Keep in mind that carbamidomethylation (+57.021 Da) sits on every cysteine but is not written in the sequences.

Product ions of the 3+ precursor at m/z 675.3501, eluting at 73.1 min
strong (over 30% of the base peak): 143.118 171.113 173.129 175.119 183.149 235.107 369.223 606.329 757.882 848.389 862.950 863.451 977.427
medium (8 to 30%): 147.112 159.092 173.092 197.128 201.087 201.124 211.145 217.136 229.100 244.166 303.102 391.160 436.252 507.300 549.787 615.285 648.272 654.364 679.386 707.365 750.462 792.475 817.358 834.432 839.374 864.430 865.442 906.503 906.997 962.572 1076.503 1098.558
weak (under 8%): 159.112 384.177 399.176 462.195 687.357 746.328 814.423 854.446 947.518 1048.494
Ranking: none found

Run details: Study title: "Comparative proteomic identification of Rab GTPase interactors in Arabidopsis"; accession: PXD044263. Sample from Arabidopsis thaliana. The study sought candidate interactors of post-Golgi Rab GTPases in Arabidopsis roots. GFP-tagged RAB-A5c, RAB-A2a and RAB-G3f were pulled down with anti-GFP beads from crosslinked microsomes, with untagged wild-type Col-0 plants as control, about three replicates per line. Interactor lists were ranked by comparing the proteomes. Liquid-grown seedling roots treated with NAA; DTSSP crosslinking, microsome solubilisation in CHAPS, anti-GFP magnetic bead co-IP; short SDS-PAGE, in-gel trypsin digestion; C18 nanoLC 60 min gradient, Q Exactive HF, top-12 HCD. The sample: strain: Col-0; material: roots; treatment: naphthyl acetic acid; dose: 5 µM; time: 3 days after treatment (17 days growth); medium: 0.3x Murashige and Skoog, 1% sucrose, liquid; extract: anti-GFP co-immunoprecipitation of crosslinked microsomes. Digestion of the proteins employed trypsin.